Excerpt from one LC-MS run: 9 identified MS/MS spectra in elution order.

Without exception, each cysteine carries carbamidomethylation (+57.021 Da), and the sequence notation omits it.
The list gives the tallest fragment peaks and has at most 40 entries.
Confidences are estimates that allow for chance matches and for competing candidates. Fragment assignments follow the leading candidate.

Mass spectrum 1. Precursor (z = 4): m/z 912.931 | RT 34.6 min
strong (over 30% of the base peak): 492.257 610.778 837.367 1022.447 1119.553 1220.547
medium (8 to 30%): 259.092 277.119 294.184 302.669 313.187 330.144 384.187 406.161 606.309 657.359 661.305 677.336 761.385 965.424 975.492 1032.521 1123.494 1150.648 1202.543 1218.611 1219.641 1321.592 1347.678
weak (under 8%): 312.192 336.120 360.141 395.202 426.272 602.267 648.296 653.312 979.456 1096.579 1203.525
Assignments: 259.092 -> EE internal; 294.184 -> PLT-H2O internal; 312.192 -> PLT internal; 313.187 -> PSK internal; 336.120 -> YGD internal; 360.141 -> TEE internal; 384.187 -> PTGQ internal; 395.202 -> y3; 426.272 -> PSKL internal; 492.257 -> y4; 602.267 -> y11-NH3++; 610.778 -> y11++; 661.305 -> y12++; 677.336 -> y6; 837.367 -> y7; 965.424 -> y8; 975.492 -> b18-H2O++; 979.456 -> b9-H2O; 1022.447 -> y9; 1123.494 -> y10; 1202.543 -> y11-H2O; 1203.525 -> y11-NH3; 1220.547 -> y11; 1321.592 -> y12
First choice: LVYSSSCTVYGDPSKLPLTEETPTGQCANPYGR as its M+1 isotope - good
Monoisotopic mass: 3646.6920 Da; Bond coverage: 9 of 32; Observed mass: 3647.695 Da (M+1 peak)

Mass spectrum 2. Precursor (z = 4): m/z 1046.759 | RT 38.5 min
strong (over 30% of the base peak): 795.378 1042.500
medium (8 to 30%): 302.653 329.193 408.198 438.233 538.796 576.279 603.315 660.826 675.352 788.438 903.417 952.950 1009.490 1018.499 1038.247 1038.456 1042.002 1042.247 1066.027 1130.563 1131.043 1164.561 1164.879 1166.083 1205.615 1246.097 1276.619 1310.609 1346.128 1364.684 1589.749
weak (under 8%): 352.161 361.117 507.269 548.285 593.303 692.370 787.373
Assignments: 329.193 -> y3; 352.161 -> VDH internal; 361.117 -> AEC internal; 438.233 -> b4-H2O; 538.796 -> y9++; 576.279 -> b5-NH3; 593.303 -> b5; 603.315 -> y10++; 660.826 -> y11++; 675.352 -> b6-NH3; 692.370 -> b6; 788.438 -> b7-NH3; 795.378 -> y14++; 903.417 -> y16++; 952.950 -> y17++; 1009.490 -> y18++; 1042.002 -> p-H2O++++; 1042.247 -> p-NH3++++; 1042.500 -> p-NH3++++ isotope; 1066.027 -> y19++; 1130.563 -> y20++; 1131.043 -> b20-H2O++; 1164.561 -> y31+++; 1166.083 -> y21++; 1205.615 -> y10; 1246.097 -> y22++; 1276.619 -> b11-NH3; 1310.609 -> y23++; 1346.128 -> y24++; 1364.684 -> b12; 1589.749 -> y14
First choice: QLVDHVLTEEEAKAECAEILVTDGPDDEGKMFQRPGR as its M+1 isotope - good
Monoisotopic mass: 4181.9998 Da; Bond coverage: 17 of 36; Observed mass: 4183.007 Da (M+1 peak)

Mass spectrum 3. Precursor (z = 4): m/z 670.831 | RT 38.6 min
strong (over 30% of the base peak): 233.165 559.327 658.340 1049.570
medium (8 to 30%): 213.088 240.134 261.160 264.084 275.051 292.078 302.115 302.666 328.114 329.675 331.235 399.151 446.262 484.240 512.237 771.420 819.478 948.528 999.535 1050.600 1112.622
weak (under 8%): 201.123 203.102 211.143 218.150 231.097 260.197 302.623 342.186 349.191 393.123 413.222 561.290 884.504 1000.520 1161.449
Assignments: 203.102 -> TT internal; 211.143 -> LP internal; 213.088 -> PD internal; 231.097 -> ET internal; 233.165 -> a2; 260.197 -> y2; 261.160 -> b2; 328.114 -> PDD internal; 329.675 -> y6++; 331.235 -> y3; 399.151 -> PDDA internal; 446.262 -> y4; 512.237 -> PDDAL internal; 561.290 -> y5; 658.340 -> y6; 771.420 -> y7; 884.504 -> y8; 999.535 -> y9; 1112.622 -> y10
First choice: FIETTKDCEWEKIDLLPDDALK as its M+1 isotope - good
Monoisotopic mass: 2678.3149 Da; Bond coverage: 10 of 21; Observed mass: 2679.295 Da (M+1 peak)

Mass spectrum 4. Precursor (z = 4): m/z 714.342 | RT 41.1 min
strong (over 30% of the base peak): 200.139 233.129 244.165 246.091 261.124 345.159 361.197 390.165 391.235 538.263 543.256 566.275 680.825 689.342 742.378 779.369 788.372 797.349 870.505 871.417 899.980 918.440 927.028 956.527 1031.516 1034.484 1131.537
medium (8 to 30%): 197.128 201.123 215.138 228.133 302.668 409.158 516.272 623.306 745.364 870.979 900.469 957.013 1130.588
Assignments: 233.129 -> PY-CO internal; 244.165 -> y2; 246.091 -> b2; 261.124 -> PY internal; 345.159 -> b3; 390.165 -> PYE internal; 391.235 -> y3; 516.272 -> b8++; 566.275 -> y9++; 623.306 -> b10++; 680.825 -> b11++; 742.378 -> y6; 779.369 -> b13-H2O++; 788.372 -> b13++; 871.417 -> y7; 918.440 -> b7; 1031.516 -> b8; 1034.484 -> y8; 1130.588 -> b9; 1131.537 -> y9
First choice: MNVLHWHIVDDQSFPYESYTFPK as its M+1 isotope - firm
Monoisotopic mass: 2852.3268 Da; Bond coverage: 14 of 22; Observed mass: 2853.339 Da (M+1 peak)

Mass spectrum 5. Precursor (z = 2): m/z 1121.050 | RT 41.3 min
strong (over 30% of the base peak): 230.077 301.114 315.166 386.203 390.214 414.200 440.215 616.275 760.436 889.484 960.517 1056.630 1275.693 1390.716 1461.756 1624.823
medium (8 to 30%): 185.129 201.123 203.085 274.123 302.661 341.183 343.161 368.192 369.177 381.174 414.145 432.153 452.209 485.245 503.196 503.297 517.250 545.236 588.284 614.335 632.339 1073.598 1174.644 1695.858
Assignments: 185.129 -> IA internal; 203.085 -> AM internal; 230.077 -> b3; 274.123 -> AMA internal; 315.166 -> a4; 343.161 -> b4; 386.203 -> a5; 390.214 -> y3; 414.200 -> b5; 503.297 -> y4; 545.236 -> b6; 588.284 -> a7; 614.335 -> y5-H2O; 616.275 -> b7; 632.339 -> y5; 760.436 -> y6; 889.484 -> y7; 960.517 -> y8; 1073.598 -> y9; 1174.644 -> y10; 1275.693 -> y11; 1390.716 -> y12; 1461.756 -> y13; 1624.823 -> y14; 1695.858 -> y15
First choice: GGDIAMAYADTTLAEKELGWK as its M+1 isotope - firm
Monoisotopic mass: 2239.0831 Da; Bond coverage: 16 of 20; Observed mass: 2240.085 Da (M+1 peak)

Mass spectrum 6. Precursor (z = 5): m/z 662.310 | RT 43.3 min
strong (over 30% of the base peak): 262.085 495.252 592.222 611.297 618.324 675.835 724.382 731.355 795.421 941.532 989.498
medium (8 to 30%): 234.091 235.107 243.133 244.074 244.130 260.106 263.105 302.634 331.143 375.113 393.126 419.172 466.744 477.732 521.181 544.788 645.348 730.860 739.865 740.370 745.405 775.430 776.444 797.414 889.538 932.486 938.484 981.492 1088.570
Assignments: 234.091 -> a2; 235.107 -> FD-CO internal; 244.074 -> b2-H2O; 244.130 -> DK internal; 260.106 -> MQ internal; 262.085 -> b2; 263.105 -> FD internal; 331.143 -> MQA internal; 375.113 -> b3-H2O; 393.126 -> b3; 466.744 -> y7++; 495.252 -> y8++; 521.181 -> b4; 544.788 -> y9++; 592.222 -> b5; 611.297 -> y4; 618.324 -> y10++; 675.835 -> y11++; 724.382 -> y5; 730.860 -> y12-H2O++; 731.355 -> y12-NH3++; 739.865 -> y12++; 740.370 -> y12++ isotope; 795.421 -> y6; 932.486 -> y7; 989.498 -> y8; 1088.570 -> y9
First choice: CTMQAVFDKFGVDNNTQDFVGHAICLYR as its M+1 isotope - good
Monoisotopic mass: 3305.5056 Da; Bond coverage: 13 of 27; Observed mass: 3306.514 Da (M+1 peak)

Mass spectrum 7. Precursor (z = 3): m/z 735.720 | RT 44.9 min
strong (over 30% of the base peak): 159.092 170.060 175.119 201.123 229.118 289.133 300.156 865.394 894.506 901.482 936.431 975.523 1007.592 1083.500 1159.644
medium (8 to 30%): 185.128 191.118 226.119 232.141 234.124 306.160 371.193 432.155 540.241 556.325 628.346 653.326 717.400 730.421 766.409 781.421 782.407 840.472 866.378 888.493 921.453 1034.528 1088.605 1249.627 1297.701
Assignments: 159.092 -> imm(W); 175.119 -> y1; 306.160 -> a2; 730.421 -> y7; 888.493 -> y9; 975.523 -> y10; 1088.605 -> y11; 1159.644 -> y12
First choice: WFDIITMHALSGTGSLNALR as its M+2 isotope - good
Monoisotopic mass: 2202.1256 Da; Bond coverage: 6 of 19; Observed mass: 2204.138 Da (M+2 peak)

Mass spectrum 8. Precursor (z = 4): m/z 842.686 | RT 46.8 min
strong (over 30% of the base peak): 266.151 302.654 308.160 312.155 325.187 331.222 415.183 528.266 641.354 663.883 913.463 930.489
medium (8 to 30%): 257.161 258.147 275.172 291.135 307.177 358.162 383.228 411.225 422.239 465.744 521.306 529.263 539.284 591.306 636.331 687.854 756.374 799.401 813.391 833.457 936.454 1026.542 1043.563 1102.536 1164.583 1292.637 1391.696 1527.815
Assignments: 257.161 -> y2-H2O; 258.147 -> y2-NH3; 275.172 -> y2; 307.177 -> b3-H2O; 308.160 -> b3-NH3; 312.155 -> PDV internal; 325.187 -> b3; 411.225 -> PDVV internal; 422.239 -> b4; 521.306 -> y4; 539.284 -> PDVVQ internal; 636.331 -> b6; 799.401 -> y6; 936.454 -> y7; 1102.536 -> y19++; 1164.583 -> y9; 1292.637 -> y11; 1391.696 -> y12
First choice: NPLPDVVQSLVVGHQDYLVGADLHYDVFQK as its M+2 isotope - good
Monoisotopic mass: 3364.7092 Da; Bond coverage: 11 of 29; Observed mass: 3366.715 Da (M+2 peak)

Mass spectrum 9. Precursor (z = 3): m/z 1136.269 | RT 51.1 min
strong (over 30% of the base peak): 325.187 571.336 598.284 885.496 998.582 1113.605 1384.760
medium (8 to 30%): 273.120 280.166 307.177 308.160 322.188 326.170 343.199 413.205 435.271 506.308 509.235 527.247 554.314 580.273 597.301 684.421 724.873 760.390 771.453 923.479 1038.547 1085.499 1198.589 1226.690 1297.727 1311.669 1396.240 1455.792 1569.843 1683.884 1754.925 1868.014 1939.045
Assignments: 273.120 -> SNA internal; 322.188 -> LHA internal; 325.187 -> b3-H2O; 326.170 -> b3-NH3; 343.199 -> b3; 413.205 -> b4-NH3; 435.271 -> AILH internal; 527.247 -> b5-NH3; 554.314 -> y4-NH3; 571.336 -> y4; 597.301 -> b6-H2O; 598.284 -> b6-NH3; 684.421 -> y5; 724.873 -> b14-H2O++; 760.390 -> b15-H2O++; 771.453 -> y6; 885.496 -> y7; 998.582 -> y8; 1038.547 -> y19++; 1085.499 -> b11-H2O; 1113.605 -> y9; 1198.589 -> b12-H2O; 1226.690 -> y10; 1297.727 -> y11; 1311.669 -> b13-H2O; 1384.760 -> y12; 1455.792 -> y13; 1569.843 -> y14; 1683.884 -> y15; 1754.925 -> y16; 1868.014 -> y17; 1939.045 -> y18
First choice: QTISNACGTVAILHALANNASALDLNSLPWLR as its M+2 isotope - firm
Monoisotopic mass: 3403.7671 Da; Bond coverage: 17 of 31; Observed mass: 3405.785 Da (M+2 peak)

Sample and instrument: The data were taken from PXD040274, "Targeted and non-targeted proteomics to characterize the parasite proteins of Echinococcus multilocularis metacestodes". Sample source (organism): Echinococcus multilocularis. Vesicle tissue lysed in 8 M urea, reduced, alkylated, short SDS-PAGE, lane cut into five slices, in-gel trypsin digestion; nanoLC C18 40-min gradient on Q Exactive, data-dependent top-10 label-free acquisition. The sample was digested using trypsin. Precursor fragmentation: HCD.